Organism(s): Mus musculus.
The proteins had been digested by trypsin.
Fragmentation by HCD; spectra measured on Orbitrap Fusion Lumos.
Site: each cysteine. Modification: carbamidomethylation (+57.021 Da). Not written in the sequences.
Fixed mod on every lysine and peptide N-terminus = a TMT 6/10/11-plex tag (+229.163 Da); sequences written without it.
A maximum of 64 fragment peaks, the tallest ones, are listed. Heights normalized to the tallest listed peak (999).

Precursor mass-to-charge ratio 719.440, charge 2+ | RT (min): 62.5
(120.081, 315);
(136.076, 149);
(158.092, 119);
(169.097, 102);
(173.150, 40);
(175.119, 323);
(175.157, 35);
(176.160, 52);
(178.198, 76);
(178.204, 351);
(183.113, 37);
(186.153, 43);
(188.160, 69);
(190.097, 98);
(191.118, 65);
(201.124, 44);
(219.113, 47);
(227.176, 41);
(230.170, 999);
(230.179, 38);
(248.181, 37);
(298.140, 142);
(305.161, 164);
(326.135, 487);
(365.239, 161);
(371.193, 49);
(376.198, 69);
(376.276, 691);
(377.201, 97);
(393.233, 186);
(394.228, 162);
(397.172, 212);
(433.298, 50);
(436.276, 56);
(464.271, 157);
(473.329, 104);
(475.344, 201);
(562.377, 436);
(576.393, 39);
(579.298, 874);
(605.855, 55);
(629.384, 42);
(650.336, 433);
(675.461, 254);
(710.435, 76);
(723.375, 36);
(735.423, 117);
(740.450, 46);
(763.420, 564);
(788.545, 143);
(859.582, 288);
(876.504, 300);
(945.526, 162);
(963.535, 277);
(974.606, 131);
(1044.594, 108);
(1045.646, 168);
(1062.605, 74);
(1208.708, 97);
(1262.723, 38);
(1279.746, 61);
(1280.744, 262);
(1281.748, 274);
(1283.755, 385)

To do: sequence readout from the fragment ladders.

Taking the precursor at m/z 719.440 with its charge of 2+, we get a neutral mass of 1436.865 Da.

Take water plus a proton (19.018) as the start and read the y series from the C-terminus:
y1 376.276: +357.258 = K(+229.16)
y2 475.344: +99.068 = V
y3 562.377: +87.033 = S
y4 675.461: +113.084 = L/I
y5 788.545: +113.084 = L/I
y6 859.582: +71.037 = A
y7 974.606: +115.024 = D
y8 1045.646: +71.040 = A
Subtracting the last y ion from MH+: 392.23 = Y with the terminal +229.16

Reading the b ions from the N-terminus, with a proton (1.007) as the start:
b1 393.233: +392.226 = Y with the terminal +229.16
b2 464.271: +71.038 = A
b3 579.298: +115.027 = D
b4 650.336: +71.038 = A
b5 763.420: +113.084 = L/I
b6 876.504: +113.084 = L/I
b7 963.535: +87.031 = S
b8 1062.605: +99.070 = V
Taking water and the last b ion from MH+ leaves 357.26 = K(+229.16)

The peptide in the match is YADALLSVK, at 1436.864 Da by calculation. Telling L from I takes more than these masses.

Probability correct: 99%
Fragment ions: [(230.170, "cleaved tag"), (579.298, "b3"), (376.276, "y1"), (763.420, "b5"), (562.377, "y3"), (650.336, "b4"), (876.504, "b6"), (859.582, "y6"), (963.535, "b7"), (675.461, "y4"), (475.344, "y2"), (393.233, "b1"), (1045.646, "y8"), (945.526, "b7-H2O"), (365.239, "a1"), (464.271, "b2"), (136.076, "Y immonium"), (788.545, "y5"), (974.606, "y7"), (735.423, "a5"), (1044.594, "b8-H2O"), (710.435, "parent-H2O(2+)"), (1062.605, "b8"), (436.276, "a2"), (371.193, "internal ADAL"), (201.124, "internal LS"), (227.176, "internal LL"), (183.113, "internal LS-H2O")]